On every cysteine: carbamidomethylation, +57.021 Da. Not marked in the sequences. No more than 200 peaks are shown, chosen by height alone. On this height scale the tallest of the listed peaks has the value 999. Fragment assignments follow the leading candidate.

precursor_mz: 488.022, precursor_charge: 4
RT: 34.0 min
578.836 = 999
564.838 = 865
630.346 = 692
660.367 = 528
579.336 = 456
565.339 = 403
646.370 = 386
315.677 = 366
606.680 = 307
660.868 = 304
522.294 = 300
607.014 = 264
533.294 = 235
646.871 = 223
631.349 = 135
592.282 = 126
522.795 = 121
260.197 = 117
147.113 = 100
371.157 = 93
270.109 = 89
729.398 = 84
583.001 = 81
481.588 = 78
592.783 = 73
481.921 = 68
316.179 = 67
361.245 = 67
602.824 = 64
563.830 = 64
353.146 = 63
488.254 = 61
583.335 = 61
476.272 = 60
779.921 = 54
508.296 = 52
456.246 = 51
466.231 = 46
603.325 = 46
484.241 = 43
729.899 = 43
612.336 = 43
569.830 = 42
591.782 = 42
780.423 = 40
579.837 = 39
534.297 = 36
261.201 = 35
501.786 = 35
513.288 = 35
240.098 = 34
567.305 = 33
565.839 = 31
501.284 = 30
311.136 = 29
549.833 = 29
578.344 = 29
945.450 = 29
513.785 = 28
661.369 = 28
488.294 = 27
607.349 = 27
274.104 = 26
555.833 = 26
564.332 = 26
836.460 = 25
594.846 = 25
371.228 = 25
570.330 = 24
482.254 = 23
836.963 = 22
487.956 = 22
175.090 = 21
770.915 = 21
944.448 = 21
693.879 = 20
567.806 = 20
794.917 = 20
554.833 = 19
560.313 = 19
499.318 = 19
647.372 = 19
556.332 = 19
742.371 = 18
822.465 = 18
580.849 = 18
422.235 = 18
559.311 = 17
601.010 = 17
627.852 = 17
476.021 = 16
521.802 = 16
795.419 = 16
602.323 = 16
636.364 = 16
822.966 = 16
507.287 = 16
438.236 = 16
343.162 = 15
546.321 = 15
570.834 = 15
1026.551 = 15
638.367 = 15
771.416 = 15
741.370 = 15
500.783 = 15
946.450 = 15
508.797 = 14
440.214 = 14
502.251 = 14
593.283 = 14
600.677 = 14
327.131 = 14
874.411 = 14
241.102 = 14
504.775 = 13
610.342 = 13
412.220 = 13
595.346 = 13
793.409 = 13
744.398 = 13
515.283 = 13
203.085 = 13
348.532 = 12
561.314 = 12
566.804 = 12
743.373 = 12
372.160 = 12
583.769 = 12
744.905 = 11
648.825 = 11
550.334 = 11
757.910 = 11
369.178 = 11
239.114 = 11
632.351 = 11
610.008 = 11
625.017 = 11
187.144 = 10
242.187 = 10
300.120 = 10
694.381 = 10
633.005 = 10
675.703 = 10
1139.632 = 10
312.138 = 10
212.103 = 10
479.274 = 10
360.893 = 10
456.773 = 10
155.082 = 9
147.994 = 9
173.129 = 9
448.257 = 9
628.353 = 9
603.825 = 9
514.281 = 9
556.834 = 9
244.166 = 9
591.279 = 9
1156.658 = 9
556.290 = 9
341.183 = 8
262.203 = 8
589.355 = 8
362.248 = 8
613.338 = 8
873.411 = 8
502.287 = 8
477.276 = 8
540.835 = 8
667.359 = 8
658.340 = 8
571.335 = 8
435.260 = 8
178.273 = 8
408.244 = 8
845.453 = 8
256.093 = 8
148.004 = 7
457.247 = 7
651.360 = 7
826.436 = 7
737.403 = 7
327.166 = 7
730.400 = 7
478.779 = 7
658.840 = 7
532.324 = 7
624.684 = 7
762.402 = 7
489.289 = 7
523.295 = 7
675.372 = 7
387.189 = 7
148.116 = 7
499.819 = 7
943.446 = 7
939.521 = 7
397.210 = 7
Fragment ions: 147.113 is y1; 260.197 is y2; 361.245 is y3; 476.272 is y4; 533.294 is y5; 630.346 is y6; 315.677 is y6^2+; 793.409 is y7; 397.210 is y7^2+; 675.372 is y12^2+; 583.001 is y15^3+; 606.680 is y16^3+; 203.085 is b2; 422.235 is b7^2+; 478.779 is b8^2+; 522.294 is b9^2+; 348.532 is b9^3+; 1156.658 is b10; 578.836 is b10^2+; 660.367 is b11^2+; 737.403 is b13^2+; 794.917 is b14^2+; 242.187 is y2-H2O; 515.283 is y5-H2O; 612.336 is y6-H2O; 826.436 is b7-NH3; 939.521 is b8-NH3; 1026.551 is b9-NH3; 513.288 is b9-H2O^2+; 1139.632 is b10-NH3; 569.830 is b10-H2O^2+; 651.360 is b11-H2O^2+; 175.090 is a2; 155.082 is int PG; 256.093 is int GDT-H2O; 270.109 is int PGD; 274.104 is int GDT; 371.157 is int PGDT; 387.189 is int GDTI; 484.241 is int PGDTI; 148.116 is y1 isotope; 261.201 is y2 isotope; 262.203 is y2 2nd isotope; 316.179 is y6^2+ isotope; 362.248 is y3 isotope; 372.160 is int PGDT isotope; 477.276 is y4 isotope; 513.785 is b9-H2O^2+ isotope; 522.795 is b9^2+ isotope; 523.295 is b9^2+ 2nd isotope; 534.297 is y5 isotope; 570.330 is b10-H2O^2+ isotope; 570.834 is b10-H2O^2+ 2nd isotope; 571.335 is b10-H2O^2+ 3rd isotope; 579.336 is b10^2+ isotope; 579.837 is b10^2+ 2nd isotope; 583.335 is y15^3+ isotope; 607.014 is y16^3+ isotope; 607.349 is y16^3+ 2nd isotope; 613.338 is y6-H2O isotope; 631.349 is y6 isotope; 632.351 is y6 2nd isotope; 660.868 is b11^2+ isotope; 661.369 is b11^2+ 2nd isotope; 795.419 is b14^2+ isotope
Candidate: MALRQSRLSLYPGDTIK, probability 99%
Elemental formula: C85H145N25O25S | Intensity explained: 57% | Bond coverage: 13 of 16 | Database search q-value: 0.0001 | Protein match: Tyrosine-protein phosphatase non-receptor type 13 (PTPN13, Q12923) | Protein positions: 494-510 | Species: Homo sapiens | Observed mass: 1948.059 Da

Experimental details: Species in the dataset: Homo sapiens and Mus musculus. Recorded for this sample: genotype: JMJD5 wild type. Enzymatic digestion was performed using trypsin. How were the spectra acquired? On Orbitrap Fusion Lumos, using HCD.